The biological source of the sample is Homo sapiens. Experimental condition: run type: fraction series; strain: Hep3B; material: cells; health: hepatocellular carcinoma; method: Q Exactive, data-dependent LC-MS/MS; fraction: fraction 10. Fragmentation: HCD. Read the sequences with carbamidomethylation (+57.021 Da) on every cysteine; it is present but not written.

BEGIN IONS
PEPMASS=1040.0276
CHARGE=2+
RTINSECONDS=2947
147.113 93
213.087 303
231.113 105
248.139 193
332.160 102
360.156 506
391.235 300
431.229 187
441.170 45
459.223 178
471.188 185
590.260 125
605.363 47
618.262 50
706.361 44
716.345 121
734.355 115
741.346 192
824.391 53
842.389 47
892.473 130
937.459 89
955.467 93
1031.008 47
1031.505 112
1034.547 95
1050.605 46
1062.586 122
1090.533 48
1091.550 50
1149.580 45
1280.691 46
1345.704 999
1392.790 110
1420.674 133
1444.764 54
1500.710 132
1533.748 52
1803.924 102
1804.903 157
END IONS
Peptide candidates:
1) QFPDFVPVDVNTDTIPFK [0.90]
Mods: none; Error: +2.2 ppm; Intensity explained: 63%; Protein's organism: Homo sapiens; Observed mass: 2078.041 Da; Residues the ladder does not order: Q1-F2, P3-F5, P7-V8, V10-D13, T14-I15, P16-F17
What each peak is: 147.113 = y1, 391.235 = y3, 605.363 = y5, 1034.547 = y9, 1149.580 = y10, 1345.704 = y12, 1444.764 = y13, 1803.924 = y16, 734.355 = b6, 471.188 = b4-NH3, 618.262 = b5-NH3, 716.345 = b6-H2O, 248.139 = a2, 706.361 = a6, 1031.008 = prec-H2O(2+), 1031.505 = prec-NH3(2+), 213.087 = int(PD), 360.156 = int(FPD), 459.223 = int(PDFV)